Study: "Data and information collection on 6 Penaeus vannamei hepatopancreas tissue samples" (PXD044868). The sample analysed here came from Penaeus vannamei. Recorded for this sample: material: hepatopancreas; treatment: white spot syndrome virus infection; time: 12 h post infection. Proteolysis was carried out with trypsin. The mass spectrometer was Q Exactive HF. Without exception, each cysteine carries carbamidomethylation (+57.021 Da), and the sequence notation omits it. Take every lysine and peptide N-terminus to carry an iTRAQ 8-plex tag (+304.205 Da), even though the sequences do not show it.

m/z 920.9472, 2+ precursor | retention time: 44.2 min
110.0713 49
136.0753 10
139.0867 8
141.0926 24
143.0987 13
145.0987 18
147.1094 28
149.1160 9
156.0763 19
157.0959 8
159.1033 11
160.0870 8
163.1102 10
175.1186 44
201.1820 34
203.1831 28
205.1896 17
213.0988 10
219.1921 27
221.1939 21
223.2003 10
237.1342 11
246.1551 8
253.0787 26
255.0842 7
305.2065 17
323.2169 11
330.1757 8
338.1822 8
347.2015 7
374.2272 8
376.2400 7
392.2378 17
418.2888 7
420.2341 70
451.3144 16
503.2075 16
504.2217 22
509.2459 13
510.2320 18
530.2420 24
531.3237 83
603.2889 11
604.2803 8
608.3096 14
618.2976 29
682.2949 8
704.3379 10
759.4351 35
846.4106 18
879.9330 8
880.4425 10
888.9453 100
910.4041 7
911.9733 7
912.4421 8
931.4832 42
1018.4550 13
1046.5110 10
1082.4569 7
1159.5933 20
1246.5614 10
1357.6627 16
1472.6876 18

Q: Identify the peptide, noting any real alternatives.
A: DM[Oxidation]DLDGDLDALTAR
Reliability: 99%
Close rivals: n/a

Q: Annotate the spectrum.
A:
175.1186 y1
246.1551 y2
330.1757 y3-NH3
347.2015 y3
392.2378 a1
420.2341 b1
531.3237 y5
618.2976 b3-CH4SO
682.2949 b3
759.4351 y7
846.4106 b5-CH4SO
888.9453 precursor-CH4SO(2+)
910.4041 b5
912.4421 precursor-NH3(2+)
931.4832 y9
1018.4550 b7-CH4SO
1046.5110 y10
1082.4569 b7
1159.5933 y11
1357.6627 y13-CH4SO